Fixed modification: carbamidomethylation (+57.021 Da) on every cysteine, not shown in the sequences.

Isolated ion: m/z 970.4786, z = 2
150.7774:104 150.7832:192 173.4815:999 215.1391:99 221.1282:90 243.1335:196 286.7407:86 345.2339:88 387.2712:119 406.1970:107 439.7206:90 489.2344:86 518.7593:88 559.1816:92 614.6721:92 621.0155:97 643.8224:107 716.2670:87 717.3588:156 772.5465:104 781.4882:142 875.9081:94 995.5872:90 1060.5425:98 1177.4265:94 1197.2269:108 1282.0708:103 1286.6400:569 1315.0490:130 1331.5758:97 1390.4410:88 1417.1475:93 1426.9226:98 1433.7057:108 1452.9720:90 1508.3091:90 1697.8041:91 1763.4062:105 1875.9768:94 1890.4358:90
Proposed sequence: IEYTFPEAQEVMDLVR, probability 90%
Modified residues: none; Formula: C87H134N20O28S; Calculated mass: 1938.9397 Da; Precursor error: +1.5 ppm; Explained intensity: 31%; Bond coverage: 6 of 15; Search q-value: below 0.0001; Observed mass: 1938.943 Da; Stretches of unproven order: I1-E2, P6-E7, A8-D13, L14-R16
Fragment ions: y(3) at 387.2712 | y(9) at 1060.5425 | y(11) at 1286.6400 | y(11)++ at 643.8224 | y(12) at 1433.7057 | y(12)++ at 717.3588 | y(14) at 1697.8041 | b(2) at 243.1335 | b(3) at 406.1970 | b(4)-H2O at 489.2344 | a(2) at 215.1391

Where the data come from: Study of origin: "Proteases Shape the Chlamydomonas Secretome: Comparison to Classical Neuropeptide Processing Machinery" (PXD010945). Taxonomy: Chlamydomonas reinhardtii. The sample: material: soluble secretome of mating gametes; extract: SDS-PAGE gel slice, tryptic digest. Proteolytic enzyme: trypsin. Instrument = Orbitrap Fusion; fragmentation = HCD.